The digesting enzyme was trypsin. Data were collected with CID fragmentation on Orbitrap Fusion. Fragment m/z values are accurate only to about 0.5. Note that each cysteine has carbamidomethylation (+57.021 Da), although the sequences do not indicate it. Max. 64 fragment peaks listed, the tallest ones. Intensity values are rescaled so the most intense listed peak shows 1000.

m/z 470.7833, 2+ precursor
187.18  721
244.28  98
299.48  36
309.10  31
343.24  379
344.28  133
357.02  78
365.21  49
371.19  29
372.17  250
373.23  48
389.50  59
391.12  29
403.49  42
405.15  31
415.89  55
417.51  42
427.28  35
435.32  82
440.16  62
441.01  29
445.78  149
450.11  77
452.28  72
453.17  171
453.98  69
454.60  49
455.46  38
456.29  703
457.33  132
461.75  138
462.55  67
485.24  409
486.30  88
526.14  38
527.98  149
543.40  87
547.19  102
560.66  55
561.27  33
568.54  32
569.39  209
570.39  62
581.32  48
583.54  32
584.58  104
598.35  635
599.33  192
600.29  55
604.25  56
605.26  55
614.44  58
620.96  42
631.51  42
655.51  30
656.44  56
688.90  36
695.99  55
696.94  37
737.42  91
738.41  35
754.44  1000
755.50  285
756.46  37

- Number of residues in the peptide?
  10 residues in total.

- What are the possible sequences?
  ASNVILGVPA (prob. 99%)

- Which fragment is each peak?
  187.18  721 [y2]
244.28  98 [n/a]
299.48  36 [n/a]
309.10  31 [n/a]
343.24  379 [y4]
344.28  133 [n/a]
357.02  78 [n/a]
365.21  49 [n/a]
371.19  29 [n/a]
372.17  250 [b4]
373.23  48 [b4 M+1]
389.50  59 [n/a]
391.12  29 [n/a]
403.49  42 [n/a]
405.15  31 [n/a]
415.89  55 [n/a]
417.51  42 [n/a]
427.28  35 [n/a]
435.32  82 [n/a]
440.16  62 [n/a]
441.01  29 [n/a]
445.78  149 [n/a]
450.11  77 [n/a]
452.28  72 [n/a]
453.17  171 [n/a]
453.98  69 [n/a]
454.60  49 [n/a]
455.46  38 [n/a]
456.29  703 [y5]
457.33  132 [y5 M+1]
461.75  138 [parent-H2O++]
462.55  67 [n/a]
485.24  409 [b5]
486.30  88 [b5 M+1]
526.14  38 [n/a]
527.98  149 [n/a]
543.40  87 [n/a]
547.19  102 [n/a]
560.66  55 [n/a]
561.27  33 [n/a]
568.54  32 [n/a]
569.39  209 [y6]
570.39  62 [n/a]
581.32  48 [b6-NH3]
583.54  32 [n/a]
584.58  104 [n/a]
598.35  635 [b6]
599.33  192 [b6 M+1]
600.29  55 [n/a]
604.25  56 [n/a]
605.26  55 [n/a]
614.44  58 [n/a]
620.96  42 [n/a]
631.51  42 [n/a]
655.51  30 [b7]
656.44  56 [n/a]
688.90  36 [n/a]
695.99  55 [n/a]
696.94  37 [n/a]
737.42  91 [b8-NH3]
738.41  35 [b8-NH3 M+1]
754.44  1000 [b8]
755.50  285 [b8 M+1]
756.46  37 [n/a]

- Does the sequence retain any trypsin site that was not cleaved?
  None present.

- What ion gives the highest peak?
  Assignment for m/z 754.44: b8, i.e. the first 8 residues (ASNVILGV), charge 1+.

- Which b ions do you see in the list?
  b4, b5, b6, b7 and b8.